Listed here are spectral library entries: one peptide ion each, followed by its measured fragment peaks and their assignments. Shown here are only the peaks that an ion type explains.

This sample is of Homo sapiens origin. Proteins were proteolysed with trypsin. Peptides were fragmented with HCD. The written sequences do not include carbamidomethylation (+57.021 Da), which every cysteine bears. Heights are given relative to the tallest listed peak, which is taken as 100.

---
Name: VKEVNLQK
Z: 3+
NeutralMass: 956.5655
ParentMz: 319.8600
mz: [129.103,130.087,147.114,257.163,258.146,329.220,357.216,371.232,388.257,421.248,429.760,485.276,584.343]
intensity: [100,47,54,19,39,17,17,46,23,31,21,7,13]
ann: ["y(1)-H2O","y(1)-NH3","y(1)","y(2)-H2O","y(2)-NH3","a(3)","b(3)","y(3)-NH3","y(3)","y(7)-NH3(2+)","y(7)(2+)","y(4)-NH3","y(5)-NH3"]
How sure: probable